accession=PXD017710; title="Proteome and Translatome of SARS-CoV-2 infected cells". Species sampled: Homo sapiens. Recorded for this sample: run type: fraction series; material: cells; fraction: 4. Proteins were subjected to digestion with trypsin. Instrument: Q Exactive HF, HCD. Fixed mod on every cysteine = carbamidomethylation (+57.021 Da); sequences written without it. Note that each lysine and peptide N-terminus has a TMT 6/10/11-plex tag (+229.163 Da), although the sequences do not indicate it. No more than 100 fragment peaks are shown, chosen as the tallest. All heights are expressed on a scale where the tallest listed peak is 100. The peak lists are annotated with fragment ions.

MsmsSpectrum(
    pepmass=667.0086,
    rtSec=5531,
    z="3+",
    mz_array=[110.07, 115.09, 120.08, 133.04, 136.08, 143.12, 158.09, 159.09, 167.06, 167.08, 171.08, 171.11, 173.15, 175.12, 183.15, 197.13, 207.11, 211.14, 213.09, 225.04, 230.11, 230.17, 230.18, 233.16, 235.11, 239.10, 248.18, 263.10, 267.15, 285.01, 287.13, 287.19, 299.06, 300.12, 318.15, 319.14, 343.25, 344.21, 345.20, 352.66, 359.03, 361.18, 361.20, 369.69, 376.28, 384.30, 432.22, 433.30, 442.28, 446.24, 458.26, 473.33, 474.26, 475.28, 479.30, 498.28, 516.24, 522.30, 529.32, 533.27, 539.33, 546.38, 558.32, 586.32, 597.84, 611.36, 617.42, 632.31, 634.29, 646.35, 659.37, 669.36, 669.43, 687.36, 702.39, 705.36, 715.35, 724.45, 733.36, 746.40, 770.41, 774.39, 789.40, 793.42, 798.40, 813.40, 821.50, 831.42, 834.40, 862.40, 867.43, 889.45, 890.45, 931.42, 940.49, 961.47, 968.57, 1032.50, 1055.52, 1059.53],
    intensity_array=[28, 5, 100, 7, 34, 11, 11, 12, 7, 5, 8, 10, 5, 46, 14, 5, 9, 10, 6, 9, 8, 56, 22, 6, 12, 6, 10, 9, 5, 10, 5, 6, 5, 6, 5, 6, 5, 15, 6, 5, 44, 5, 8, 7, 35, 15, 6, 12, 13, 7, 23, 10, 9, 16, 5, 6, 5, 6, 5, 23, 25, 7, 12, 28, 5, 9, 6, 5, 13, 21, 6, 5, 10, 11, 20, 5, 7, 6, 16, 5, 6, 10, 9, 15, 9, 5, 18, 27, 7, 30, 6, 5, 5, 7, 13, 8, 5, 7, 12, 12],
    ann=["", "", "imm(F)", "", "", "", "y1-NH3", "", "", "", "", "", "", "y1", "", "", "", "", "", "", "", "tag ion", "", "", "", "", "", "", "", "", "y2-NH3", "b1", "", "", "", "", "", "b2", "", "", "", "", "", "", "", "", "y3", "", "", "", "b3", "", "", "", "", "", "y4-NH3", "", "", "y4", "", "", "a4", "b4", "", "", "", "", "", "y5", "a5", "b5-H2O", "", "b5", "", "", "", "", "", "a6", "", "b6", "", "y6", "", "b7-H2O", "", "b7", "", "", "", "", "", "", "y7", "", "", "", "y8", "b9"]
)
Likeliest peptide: GGNQTSGIDFFITQER (99%)
PTMs: only the fixed ones
Molecular formula: C84[13C]4H136N23[15N]O29
Calculated monoisotopic mass: 1998.0010 Da
Precursor error: +1.5 ppm
Cleavages seen: 14 of 15
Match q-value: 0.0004
Protein match: Nonsense-mediated mRNA decay factor SMG9 (SMG9, Q9H0W8)
Protein positions: 249-264
Protein's organism: Homo sapiens
Precursor neutral mass: 1998.004 Da